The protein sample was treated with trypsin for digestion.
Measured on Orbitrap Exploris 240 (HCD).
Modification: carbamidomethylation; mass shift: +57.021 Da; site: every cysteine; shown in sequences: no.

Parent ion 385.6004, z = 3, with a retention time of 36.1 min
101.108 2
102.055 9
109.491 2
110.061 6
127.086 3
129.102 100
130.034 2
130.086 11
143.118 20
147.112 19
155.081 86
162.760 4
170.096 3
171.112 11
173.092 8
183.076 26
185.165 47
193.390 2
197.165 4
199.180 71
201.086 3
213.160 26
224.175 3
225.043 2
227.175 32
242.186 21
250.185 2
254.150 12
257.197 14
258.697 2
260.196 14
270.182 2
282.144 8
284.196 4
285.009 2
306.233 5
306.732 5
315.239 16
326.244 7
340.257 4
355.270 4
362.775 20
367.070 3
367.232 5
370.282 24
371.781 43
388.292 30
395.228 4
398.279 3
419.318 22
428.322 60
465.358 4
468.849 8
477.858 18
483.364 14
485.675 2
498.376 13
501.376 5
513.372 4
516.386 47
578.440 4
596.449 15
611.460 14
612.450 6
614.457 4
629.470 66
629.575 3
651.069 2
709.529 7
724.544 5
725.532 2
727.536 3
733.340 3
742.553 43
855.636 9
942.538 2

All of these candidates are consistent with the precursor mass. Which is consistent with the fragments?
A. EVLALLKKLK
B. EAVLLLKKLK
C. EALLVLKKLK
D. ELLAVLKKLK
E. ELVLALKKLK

Which one? B, EAVLLLKKLK. b and y ions with a match: 10 for A, 14 for B, 10 for C, 8 for D and 8 for E.

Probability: 0.99
What each peak is:
y(1): 147.112
y(2): 260.196
y(3): 388.292
y(4): 516.386
y(4) 2+: 258.697
y(5): 629.470
y(5) 2+: 315.239
y(6): 742.553
y(6) 2+: 371.781
y(7): 855.636
y(7) 2+: 428.322
y(8) 2+: 477.858
y(9) 2+: 513.372
b(2): 201.086
y(1)-H2O: 129.102
y(1)-NH3: 130.086
y(2)-H2O: 242.186
y(3)-H2O: 370.282
y(4)-H2O: 498.376
y(4)-NH3 2+: 250.185
y(6)-NH3: 725.532
b(2)-H2O: 183.076
b(3)-H2O: 282.144
b(4)-H2O: 395.228
a(1): 102.055
a(2): 173.092
int AVL: 284.196
int VLL: 326.244
int LLL: 340.257
int LLK: 355.270
int LLKK: 483.364
imm. K: 101.108